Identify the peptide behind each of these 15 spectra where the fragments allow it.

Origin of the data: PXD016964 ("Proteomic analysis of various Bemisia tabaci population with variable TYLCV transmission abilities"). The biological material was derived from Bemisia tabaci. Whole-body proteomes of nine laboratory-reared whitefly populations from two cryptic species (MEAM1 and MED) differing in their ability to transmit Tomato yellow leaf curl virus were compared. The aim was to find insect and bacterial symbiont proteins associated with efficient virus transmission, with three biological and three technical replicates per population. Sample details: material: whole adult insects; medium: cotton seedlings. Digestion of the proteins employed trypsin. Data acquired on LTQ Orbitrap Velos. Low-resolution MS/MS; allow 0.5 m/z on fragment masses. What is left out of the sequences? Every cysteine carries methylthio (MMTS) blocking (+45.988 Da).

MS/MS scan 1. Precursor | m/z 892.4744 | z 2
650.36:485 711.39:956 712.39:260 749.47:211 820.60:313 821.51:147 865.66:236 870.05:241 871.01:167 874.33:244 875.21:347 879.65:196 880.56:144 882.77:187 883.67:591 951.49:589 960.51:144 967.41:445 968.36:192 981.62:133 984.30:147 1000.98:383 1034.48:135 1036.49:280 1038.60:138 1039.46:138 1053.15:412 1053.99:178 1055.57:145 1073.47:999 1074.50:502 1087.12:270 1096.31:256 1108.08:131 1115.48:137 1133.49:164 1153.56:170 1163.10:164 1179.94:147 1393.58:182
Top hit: IAVSQMSVFAVGAGGFGGK at M+1 (75%); something else (25%)
Measured neutral mass: 1782.934 Da (M+1 peak)
Annotated peaks:
650.36 485 y(8)
711.39 956 unknown
712.39 260 unknown
749.47 211 y(9)
820.60 313 y(10)
821.51 147 y(10) iso1
865.66 236 unknown
870.05 241 unknown
871.01 167 unknown
874.33 244 unknown
875.21 347 unknown
879.65 196 unknown
880.56 144 unknown
882.77 187 unknown
883.67 591 unknown
951.49 589 unknown
960.51 144 unknown
967.41 445 y(11)
968.36 192 y(11) iso1
981.62 133 unknown
984.30 147 unknown
1000.98 383 unknown
1034.48 135 b(10)
1036.49 280 unknown
1038.60 138 unknown
1039.46 138 unknown
1053.15 412 unknown
1053.99 178 unknown
1055.57 145 unknown
1073.47 999 unknown
1074.50 502 unknown
1087.12 270 unknown
1096.31 256 unknown
1108.08 131 unknown
1115.48 137 b(11)-H2O
1133.49 164 b(11)
1153.56 170 y(13)
1163.10 164 unknown
1179.94 147 unknown
1393.58 182 unknown

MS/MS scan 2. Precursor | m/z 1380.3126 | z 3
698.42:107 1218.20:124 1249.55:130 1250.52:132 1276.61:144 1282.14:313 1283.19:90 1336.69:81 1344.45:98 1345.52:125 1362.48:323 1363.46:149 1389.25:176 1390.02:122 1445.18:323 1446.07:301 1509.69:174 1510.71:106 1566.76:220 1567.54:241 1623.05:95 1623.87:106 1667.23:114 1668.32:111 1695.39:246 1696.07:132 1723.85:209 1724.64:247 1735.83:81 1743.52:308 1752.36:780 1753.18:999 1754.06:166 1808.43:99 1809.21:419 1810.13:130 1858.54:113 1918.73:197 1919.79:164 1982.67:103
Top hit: FFQVLGGGSLNELPDENYGGDDQEFENKQDATVTLYK at M+1 (70%); something else (30%)
Measured neutral mass: 4137.916 Da (M+1 peak)
Annotated peaks:
698.42 107 unknown
1218.20 124 y(21)++ or b(23)-H2O++
1249.55 130 b(12)
1250.52 132 unknown
1276.61 144 unknown
1282.14 313 y(35)+++
1283.19 90 unknown
1336.69 81 unknown
1344.45 98 unknown
1345.52 125 unknown
1362.48 323 b(13)
1363.46 149 b(13) iso1
1389.25 176 unknown
1390.02 122 unknown
1445.18 323 y(25)++
1446.07 301 unknown
1509.69 174 y(26)++
1510.71 106 unknown
1566.76 220 y(27)++
1567.54 241 unknown
1623.05 95 y(28)++
1623.87 106 unknown
1667.23 114 y(29)++
1668.32 111 unknown
1695.39 246 y(30)++
1696.07 132 unknown
1723.85 209 y(31)++
1724.64 247 unknown
1735.83 81 unknown
1743.52 308 y(32)-H2O++
1752.36 780 y(32)++
1753.18 999 unknown
1754.06 166 unknown
1808.43 99 unknown
1809.21 419 y(33)++
1810.13 130 unknown
1858.54 113 y(34)++ or b(34)++
1918.73 197 unknown
1919.79 164 unknown
1982.67 103 unknown

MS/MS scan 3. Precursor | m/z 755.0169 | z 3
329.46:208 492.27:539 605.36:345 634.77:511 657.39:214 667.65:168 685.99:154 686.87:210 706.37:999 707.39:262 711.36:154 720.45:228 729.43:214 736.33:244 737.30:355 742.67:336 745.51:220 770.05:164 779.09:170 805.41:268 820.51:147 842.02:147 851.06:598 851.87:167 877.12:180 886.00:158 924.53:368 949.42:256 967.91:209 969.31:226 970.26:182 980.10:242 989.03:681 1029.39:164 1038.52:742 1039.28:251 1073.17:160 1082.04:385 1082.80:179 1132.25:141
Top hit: VSVEM(ox)PHEGDTDGSVTLYGPR at M+1 (99%)
Share of listed intensity explained: 68% | Cleavages seen: 12 of 20 | Measured neutral mass: 2262.029 Da (M+1 peak)
Annotated peaks:
329.46 208 unknown
492.27 539 y(4)
605.36 345 y(5)
634.77 511 unknown
657.39 214 b(12)++
667.65 168 unknown
685.99 154 b(13)++
686.87 210 unknown
706.37 999 y(6)
707.39 262 y(6) iso1
711.36 154 unknown
720.45 228 b(14)-H2O++
729.43 214 b(14)++
736.33 244 unknown
737.30 355 unknown
742.67 336 unknown
745.51 220 unknown
770.05 164 b(15)-H2O++
779.09 170 b(15)++
805.41 268 y(7)
820.51 147 b(16)-H2O++
842.02 147 y(16)-H2O++
851.06 598 y(16)++
851.87 167 unknown
877.12 180 b(17)-H2O++
886.00 158 b(17)++
924.53 368 y(17)++
949.42 256 y(9)
967.91 209 b(18)++
969.31 226 unknown
970.26 182 unknown
980.10 242 y(18)-H2O++
989.03 681 y(18)++
1029.39 164 unknown
1038.52 742 y(19)++
1039.28 251 unknown
1073.17 160 y(20)-H2O++
1082.04 385 y(20)++
1082.80 179 unknown
1132.25 141 unknown

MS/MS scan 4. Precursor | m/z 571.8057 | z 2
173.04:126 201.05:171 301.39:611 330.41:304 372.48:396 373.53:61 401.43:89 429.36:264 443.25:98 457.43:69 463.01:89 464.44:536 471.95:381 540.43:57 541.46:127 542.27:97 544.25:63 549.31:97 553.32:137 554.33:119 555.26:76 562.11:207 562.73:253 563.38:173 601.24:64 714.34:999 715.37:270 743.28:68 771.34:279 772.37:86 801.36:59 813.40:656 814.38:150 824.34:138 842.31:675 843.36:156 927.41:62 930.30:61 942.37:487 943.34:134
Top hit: SLEVN(deam)GGIAPGK (99%)
Share of listed intensity explained: 76% | Cleavages seen: 7 of 11 | Measured neutral mass: 1141.597 Da
Annotated peaks:
173.04 126 a(2)
201.05 171 b(2)
301.39 611 y(3)
330.41 304 b(3)
372.48 396 y(4)
373.53 61 y(4) iso1
401.43 89 unknown
429.36 264 b(4)
443.25 98 unknown
457.43 69 unknown
463.01 89 unknown
464.44 536 unknown
471.95 381 y(10)++
540.43 57 unknown
541.46 127 unknown
542.27 97 unknown
544.25 63 b(5)
549.31 97 unknown
553.32 137 unknown
554.33 119 unknown
555.26 76 unknown
562.11 207 unknown
562.73 253 prec-H2O++
563.38 173 unknown
601.24 64 b(6)
714.34 999 y(8)
715.37 270 y(8) iso1
743.28 68 a(8)
771.34 279 b(8)
772.37 86 b(8) iso1
801.36 59 unknown
813.40 656 y(9)
814.38 150 y(9) iso1
824.34 138 b(9)-H2O
842.31 675 b(9)
843.36 156 b(9) iso1
927.41 62 unknown
930.30 61 unknown
942.37 487 y(10)
943.34 134 y(10) iso1

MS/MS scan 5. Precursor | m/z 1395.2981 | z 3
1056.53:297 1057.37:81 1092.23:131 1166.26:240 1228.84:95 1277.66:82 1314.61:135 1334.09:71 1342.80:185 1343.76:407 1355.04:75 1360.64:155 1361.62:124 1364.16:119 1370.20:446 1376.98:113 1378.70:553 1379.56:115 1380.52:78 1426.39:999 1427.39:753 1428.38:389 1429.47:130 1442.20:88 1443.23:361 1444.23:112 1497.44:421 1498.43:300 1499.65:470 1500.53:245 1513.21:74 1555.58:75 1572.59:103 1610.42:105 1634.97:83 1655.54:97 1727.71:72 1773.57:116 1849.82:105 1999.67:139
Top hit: LTDSGAM(ox)DYTIIVSATASDAAPLQYLAPYSGCAMGEYFR at M+2 (90%)
Share of listed intensity explained: 61% | Cleavages seen: 12 of 38 | Measured neutral mass: 4182.872 Da (M+2 peak)
Annotated peaks:
1056.53 297 y(18)++
1057.37 81 unknown
1092.23 131 y(19)++
1166.26 240 y(10)
1228.84 95 y(22)++
1277.66 82 b(25)-H2O++
1314.61 135 y(24)++
1334.09 71 b(26)-H2O++
1342.80 185 unknown
1343.76 407 unknown
1355.04 75 unknown
1360.64 155 unknown
1361.62 124 unknown
1364.16 119 unknown
1370.20 446 unknown
1376.98 113 unknown
1378.70 553 b(27)++
1379.56 115 unknown
1380.52 78 unknown
1426.39 999 y(12)
1427.39 753 y(12) iso1
1428.38 389 unknown
1429.47 130 unknown
1442.20 88 unknown
1443.23 361 y(27)++
1444.23 112 unknown
1497.44 421 y(13)
1498.43 300 y(13) iso1
1499.65 470 y(28)++
1500.53 245 unknown
1513.21 74 unknown
1555.58 75 unknown
1572.59 103 unknown
1610.42 105 y(14)
1634.97 83 unknown
1655.54 97 b(16)
1727.71 72 unknown
1773.57 116 y(15)
1849.82 105 unknown
1999.67 139 b(20)

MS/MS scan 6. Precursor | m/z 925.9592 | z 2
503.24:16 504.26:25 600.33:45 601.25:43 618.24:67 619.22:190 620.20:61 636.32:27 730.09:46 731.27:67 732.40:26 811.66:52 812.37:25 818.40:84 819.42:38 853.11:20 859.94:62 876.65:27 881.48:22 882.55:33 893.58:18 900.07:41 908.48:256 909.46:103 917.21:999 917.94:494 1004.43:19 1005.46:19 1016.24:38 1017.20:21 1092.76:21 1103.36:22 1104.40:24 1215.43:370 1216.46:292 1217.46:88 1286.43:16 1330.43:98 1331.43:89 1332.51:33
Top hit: QTYKDPNWSGPYLGPK (99%)
Share of listed intensity explained: 74% | Cleavages seen: 5 of 15 | Measured neutral mass: 1849.904 Da
Annotated peaks:
503.24 16 b(4)-H2O
504.26 25 b(4)-NH3
600.33 45 unknown
601.25 43 unknown
618.24 67 b(5)-H2O
619.22 190 b(5)-NH3
620.20 61 b(5)-NH3 iso1
636.32 27 b(5)
730.09 46 unknown
731.27 67 y(7)
732.40 26 y(7) iso1
811.66 52 unknown
812.37 25 unknown
818.40 84 y(8)
819.42 38 unknown
853.11 20 unknown
859.94 62 unknown
876.65 27 unknown
881.48 22 unknown
882.55 33 unknown
893.58 18 unknown
900.07 41 unknown
908.48 256 unknown
909.46 103 unknown
917.21 999 prec-H2O++
917.94 494 prec-NH3++
1004.43 19 y(9)
1005.46 19 unknown
1016.24 38 b(8)-NH3
1017.20 21 b(8)-NH3 iso1
1092.76 21 unknown
1103.36 22 b(9)-NH3
1104.40 24 unknown
1215.43 370 y(11)
1216.46 292 y(11) iso1
1217.46 88 unknown
1286.43 16 unknown
1330.43 98 y(12)
1331.43 89 y(12) iso1
1332.51 33 unknown

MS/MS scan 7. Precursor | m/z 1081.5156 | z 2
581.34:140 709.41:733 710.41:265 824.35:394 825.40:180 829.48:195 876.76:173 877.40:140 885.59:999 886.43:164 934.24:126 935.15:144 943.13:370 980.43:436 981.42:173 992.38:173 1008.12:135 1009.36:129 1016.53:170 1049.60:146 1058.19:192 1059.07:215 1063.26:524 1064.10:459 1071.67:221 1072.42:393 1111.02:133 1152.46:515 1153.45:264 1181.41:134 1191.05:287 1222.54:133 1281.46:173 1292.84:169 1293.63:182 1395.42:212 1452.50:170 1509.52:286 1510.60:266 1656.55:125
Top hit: YLDLFNNEATGVDNYREK at M+1 (99%)
Share of listed intensity explained: 58% | Cleavages seen: 11 of 17 | Measured neutral mass: 2161.017 Da (M+1 peak)
Annotated peaks:
581.34 140 unknown
709.41 733 y(5)
710.41 265 y(5) iso1
824.35 394 y(6)
825.40 180 y(6) iso1
829.48 195 unknown
876.76 173 unknown
877.40 140 unknown
885.59 999 y(15)++
886.43 164 unknown
934.24 126 unknown
935.15 144 unknown
943.13 370 y(16)++
980.43 436 y(8)
981.42 173 unknown
992.38 173 b(8)-NH3
1008.12 135 b(17)++
1009.36 129 unknown
1016.53 170 unknown
1049.60 146 unknown
1058.19 192 unknown
1059.07 215 unknown
1063.26 524 unknown
1064.10 459 unknown
1071.67 221 prec-H2O++
1072.42 393 unknown
1111.02 133 unknown
1152.46 515 y(10)
1153.45 264 y(10) iso1
1181.41 134 b(10)
1191.05 287 unknown
1222.54 133 unknown
1281.46 173 y(11)
1292.84 169 unknown
1293.63 182 unknown
1395.42 212 y(12)
1452.50 170 b(13)
1509.52 286 y(13)
1510.60 266 y(13) iso1
1656.55 125 y(14)

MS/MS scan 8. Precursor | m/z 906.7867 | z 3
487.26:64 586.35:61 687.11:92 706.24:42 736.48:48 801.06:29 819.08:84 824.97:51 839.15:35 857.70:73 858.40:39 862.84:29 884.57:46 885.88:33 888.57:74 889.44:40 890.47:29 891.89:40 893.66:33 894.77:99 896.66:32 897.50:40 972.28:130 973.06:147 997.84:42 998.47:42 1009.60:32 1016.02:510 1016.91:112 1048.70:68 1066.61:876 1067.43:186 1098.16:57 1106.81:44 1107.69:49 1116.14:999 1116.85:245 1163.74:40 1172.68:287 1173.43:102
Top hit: SSAQIVTSTQNEVGLEQIHYLEDR at M+1 (90%)
Share of listed intensity explained: 61% | Cleavages seen: 7 of 23 | Measured neutral mass: 2717.338 Da (M+1 peak)
Annotated peaks:
487.26 64 b(5)
586.35 61 b(6)
687.11 92 y(11)++ or b(7)
706.24 42 unknown
736.48 48 y(12)++
801.06 29 y(13)++
819.08 84 unknown
824.97 51 unknown
839.15 35 unknown
857.70 73 unknown
858.40 39 unknown
862.84 29 unknown
884.57 46 unknown
885.88 33 unknown
888.57 74 unknown
889.44 40 unknown
890.47 29 unknown
891.89 40 unknown
893.66 33 unknown
894.77 99 unknown
896.66 32 unknown
897.50 40 unknown
972.28 130 y(16)++
973.06 147 unknown
997.84 42 unknown
998.47 42 unknown
1009.60 32 unknown
1016.02 510 y(17)++
1016.91 112 unknown
1048.70 68 unknown
1066.61 876 y(18)++
1067.43 186 unknown
1098.16 57 unknown
1106.81 44 unknown
1107.69 49 unknown
1116.14 999 y(19)++
1116.85 245 unknown
1163.74 40 unknown
1172.68 287 y(20)++
1173.43 102 unknown

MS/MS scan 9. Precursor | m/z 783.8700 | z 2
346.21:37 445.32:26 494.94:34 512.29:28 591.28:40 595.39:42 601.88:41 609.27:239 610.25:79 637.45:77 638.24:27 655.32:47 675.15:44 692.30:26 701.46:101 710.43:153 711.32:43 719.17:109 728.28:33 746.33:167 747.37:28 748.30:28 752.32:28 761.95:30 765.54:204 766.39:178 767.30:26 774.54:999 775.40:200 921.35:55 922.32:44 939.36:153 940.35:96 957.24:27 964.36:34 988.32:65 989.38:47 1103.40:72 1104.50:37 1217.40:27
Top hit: EYAVDNKHPYSDK at M+1 (99%)
Share of listed intensity explained: 66% | Cleavages seen: 10 of 12 | Measured neutral mass: 1565.725 Da (M+1 peak)
Annotated peaks:
346.21 37 b(3)-H2O
445.32 26 b(4)-H2O
494.94 34 unknown
512.29 28 y(4)
591.28 40 y(5)-H2O
595.39 42 unknown
601.88 41 y(10)++
609.27 239 y(5)
610.25 79 y(5) iso1
637.45 77 y(11)++
638.24 27 unknown
655.32 47 unknown
675.15 44 b(6)-NH3
692.30 26 b(6)
701.46 101 b(12)-H2O++
710.43 153 unknown
711.32 43 unknown
719.17 109 y(12)++
728.28 33 y(6)-H2O
746.33 167 y(6)
747.37 28 y(6) iso1
748.30 28 unknown
752.32 28 unknown
761.95 30 unknown
765.54 204 unknown
766.39 178 unknown
767.30 26 unknown
774.54 999 prec-H2O++
775.40 200 unknown
921.35 55 unknown
922.32 44 unknown
939.36 153 b(8)-H2O
940.35 96 unknown
957.24 27 b(8)
964.36 34 unknown
988.32 65 y(8)
989.38 47 y(8) iso1
1103.40 72 y(9)
1104.50 37 y(9) iso1
1217.40 27 b(10)

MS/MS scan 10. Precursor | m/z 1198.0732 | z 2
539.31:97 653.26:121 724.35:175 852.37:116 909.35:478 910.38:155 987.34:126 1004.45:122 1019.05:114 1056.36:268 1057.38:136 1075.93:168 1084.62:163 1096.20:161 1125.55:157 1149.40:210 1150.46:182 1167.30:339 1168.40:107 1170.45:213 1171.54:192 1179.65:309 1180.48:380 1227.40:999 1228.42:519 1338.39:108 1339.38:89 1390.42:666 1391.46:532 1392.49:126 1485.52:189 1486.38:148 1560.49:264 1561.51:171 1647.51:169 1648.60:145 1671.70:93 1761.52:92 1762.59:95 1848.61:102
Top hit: IIMTSSNSGLYGNFGQANYSAAK at M+1 (90%); IIMTSSNSGLYGN(deam)FGQANYSAAK (5%)
Share of listed intensity explained: 82% | Cleavages seen: 15 of 22 | Measured neutral mass: 2394.132 Da (M+1 peak)
Annotated peaks for the first candidate:
539.31 97 y(5)
653.26 121 y(6)
724.35 175 y(7)
852.37 116 y(8)
909.35 478 y(9)
910.38 155 y(9) iso1
987.34 126 b(10)-NH3
1004.45 122 b(10)
1019.05 114 y(20)++
1056.36 268 y(10)
1057.38 136 y(10) iso1
1075.93 168 unknown
1084.62 163 y(21)++
1096.20 161 unknown
1125.55 157 unknown
1149.40 210 b(11)-H2O
1150.46 182 unknown
1167.30 339 b(11)
1168.40 107 b(11) iso1
1170.45 213 y(11)
1171.54 192 y(11) iso1
1179.65 309 unknown
1180.48 380 unknown
1227.40 999 y(12)
1228.42 519 y(12) iso1
1338.39 108 b(13)
1339.38 89 b(13) iso1
1390.42 666 y(13)
1391.46 532 y(13) iso1
1392.49 126 unknown
1485.52 189 b(14)
1486.38 148 b(14) iso1
1560.49 264 y(15)
1561.51 171 y(15) iso1
1647.51 169 y(16)
1648.60 145 y(16) iso1
1671.70 93 unknown
1761.52 92 y(17)
1762.59 95 y(17) iso1
1848.61 102 y(18)

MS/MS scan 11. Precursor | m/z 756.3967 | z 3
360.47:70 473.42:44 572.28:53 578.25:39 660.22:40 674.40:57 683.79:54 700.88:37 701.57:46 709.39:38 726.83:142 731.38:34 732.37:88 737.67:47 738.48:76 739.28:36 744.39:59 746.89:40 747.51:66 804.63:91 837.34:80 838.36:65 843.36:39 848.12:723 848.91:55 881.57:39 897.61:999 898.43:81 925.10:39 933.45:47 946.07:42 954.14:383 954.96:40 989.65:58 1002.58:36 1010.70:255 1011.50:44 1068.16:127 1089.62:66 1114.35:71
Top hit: MDLLVSNLAELTGKYDNLEK at M+1 (90%)
Share of listed intensity explained: 62% | Cleavages seen: 7 of 19 | Measured neutral mass: 2266.168 Da (M+1 peak)
Annotated peaks:
360.47 70 unknown
473.42 44 b(4)
572.28 53 b(5)
578.25 39 unknown
660.22 40 unknown
674.40 57 unknown
683.79 54 unknown
700.88 37 unknown
701.57 46 unknown
709.39 38 unknown
726.83 142 unknown
731.38 34 unknown
732.37 88 unknown
737.67 47 unknown
738.48 76 unknown
739.28 36 unknown
744.39 59 unknown
746.89 40 unknown
747.51 66 y(13)++
804.63 91 y(14)++
837.34 80 unknown
838.36 65 unknown
843.36 39 unknown
848.12 723 y(15)++
848.91 55 unknown
881.57 39 unknown
897.61 999 y(16)++
898.43 81 unknown
925.10 39 unknown
933.45 47 unknown
946.07 42 unknown
954.14 383 y(17)++
954.96 40 unknown
989.65 58 unknown
1002.58 36 unknown
1010.70 255 y(18)++
1011.50 44 unknown
1068.16 127 y(19)++
1089.62 66 unknown
1114.35 71 unknown

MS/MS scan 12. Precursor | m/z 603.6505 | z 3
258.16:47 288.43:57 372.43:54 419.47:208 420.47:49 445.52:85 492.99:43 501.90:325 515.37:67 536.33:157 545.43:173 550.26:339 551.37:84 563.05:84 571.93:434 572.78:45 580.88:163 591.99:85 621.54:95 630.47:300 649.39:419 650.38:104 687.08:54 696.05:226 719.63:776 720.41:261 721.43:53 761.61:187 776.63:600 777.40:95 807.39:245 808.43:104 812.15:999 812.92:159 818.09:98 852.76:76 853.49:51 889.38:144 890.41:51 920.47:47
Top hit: no confident match
Measured neutral mass: 1807.930 Da

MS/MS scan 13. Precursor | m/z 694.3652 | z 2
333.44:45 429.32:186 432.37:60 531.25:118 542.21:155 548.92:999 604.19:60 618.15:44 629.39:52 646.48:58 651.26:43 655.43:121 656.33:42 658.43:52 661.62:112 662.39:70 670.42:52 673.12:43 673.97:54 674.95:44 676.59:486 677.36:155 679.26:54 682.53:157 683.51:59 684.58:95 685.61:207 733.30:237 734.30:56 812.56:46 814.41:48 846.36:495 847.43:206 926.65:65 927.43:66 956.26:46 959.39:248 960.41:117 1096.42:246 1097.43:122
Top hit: YQHILSDVVGEK (99%)
Share of listed intensity explained: 67% | Cleavages seen: 7 of 11 | Measured neutral mass: 1386.716 Da
Annotated peaks:
333.44 45 unknown
429.32 186 b(3) or b(7)++
432.37 60 y(4)
531.25 118 y(5)
542.21 155 b(4)
548.92 999 y(10)++
604.19 60 unknown
618.15 44 unknown
629.39 52 y(6)-NH3
646.48 58 y(6)
651.26 43 unknown
655.43 121 b(5)
656.33 42 b(5) iso1
658.43 52 unknown
661.62 112 unknown
662.39 70 unknown
670.42 52 unknown
673.12 43 unknown
673.97 54 unknown
674.95 44 unknown
676.59 486 unknown
677.36 155 unknown
679.26 54 unknown
682.53 157 unknown
683.51 59 unknown
684.58 95 unknown
685.61 207 prec-H2O++
733.30 237 y(7)
734.30 56 y(7) iso1
812.56 46 unknown
814.41 48 unknown
846.36 495 y(8)
847.43 206 y(8) iso1
926.65 65 unknown
927.43 66 unknown
956.26 46 b(8)
959.39 248 y(9)
960.41 117 y(9) iso1
1096.42 246 y(10)
1097.43 122 y(10) iso1

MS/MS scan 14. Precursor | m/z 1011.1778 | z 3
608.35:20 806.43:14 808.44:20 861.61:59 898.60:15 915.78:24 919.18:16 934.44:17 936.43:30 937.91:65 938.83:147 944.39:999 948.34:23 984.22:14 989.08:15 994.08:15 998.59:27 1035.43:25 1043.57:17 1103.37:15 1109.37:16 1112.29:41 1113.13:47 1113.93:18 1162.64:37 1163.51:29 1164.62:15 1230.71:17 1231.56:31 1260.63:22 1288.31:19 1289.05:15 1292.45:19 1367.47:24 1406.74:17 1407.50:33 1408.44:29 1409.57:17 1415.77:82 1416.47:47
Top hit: SLPGTNHVSMGLDVSKDEQVQSIFSNLK at M+1 (98%)
Share of listed intensity explained: 66% | Cleavages seen: 6 of 27 | Measured neutral mass: 3030.512 Da (M+1 peak)
Annotated peaks:
608.35 20 unknown
806.43 14 unknown
808.44 20 unknown
861.61 59 unknown
898.60 15 unknown
915.78 24 unknown
919.18 16 unknown
934.44 17 unknown
936.43 30 y(8)
937.91 65 unknown
938.83 147 y(26)-NH3+++
944.39 999 y(26)+++
948.34 23 unknown
984.22 14 unknown
989.08 15 unknown
994.08 15 unknown
998.59 27 b(19)++
1035.43 25 y(9)
1043.57 17 unknown
1103.37 15 unknown
1109.37 16 unknown
1112.29 41 unknown
1113.13 47 y(20)++
1113.93 18 unknown
1162.64 37 y(21)++
1163.51 29 unknown
1164.62 15 unknown
1230.71 17 unknown
1231.56 31 unknown
1260.63 22 unknown
1288.31 19 unknown
1289.05 15 unknown
1292.45 19 unknown
1367.47 24 unknown
1406.74 17 unknown
1407.50 33 y(12)
1408.44 29 unknown
1409.57 17 unknown
1415.77 82 y(26)++
1416.47 47 unknown

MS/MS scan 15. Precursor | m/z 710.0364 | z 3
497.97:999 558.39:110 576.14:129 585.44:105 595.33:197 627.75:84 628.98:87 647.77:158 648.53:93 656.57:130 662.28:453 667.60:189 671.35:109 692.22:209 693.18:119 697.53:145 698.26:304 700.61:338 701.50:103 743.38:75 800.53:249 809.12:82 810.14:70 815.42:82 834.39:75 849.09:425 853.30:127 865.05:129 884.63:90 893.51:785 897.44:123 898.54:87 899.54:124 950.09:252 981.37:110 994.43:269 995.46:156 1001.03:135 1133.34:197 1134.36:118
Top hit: LDTTPDKFSQPPQDLLSPK at M+1 (90%)
Share of listed intensity explained: 40% | Cleavages seen: 5 of 18 | Measured neutral mass: 2127.087 Da (M+1 peak)
Annotated peaks:
497.97 999 y(9)++
558.39 110 b(10)-H2O++
576.14 129 unknown
585.44 105 unknown
595.33 197 unknown
627.75 84 unknown
628.98 87 unknown
647.77 158 unknown
648.53 93 unknown
656.57 130 unknown
662.28 453 unknown
667.60 189 unknown
671.35 109 unknown
692.22 209 unknown
693.18 119 unknown
697.53 145 unknown
698.26 304 unknown
700.61 338 unknown
701.50 103 unknown
743.38 75 unknown
800.53 249 y(14)++ or y(7)
809.12 82 unknown
810.14 70 unknown
815.42 82 unknown
834.39 75 unknown
849.09 425 y(15)++
853.30 127 unknown
865.05 129 unknown
884.63 90 unknown
893.51 785 unknown
897.44 123 y(8)
898.54 87 y(8) iso1
899.54 124 y(16)++
950.09 252 y(17)++
981.37 110 unknown
994.43 269 y(9)
995.46 156 y(9) iso1
1001.03 135 unknown
1133.34 197 b(10)
1134.36 118 b(10) iso1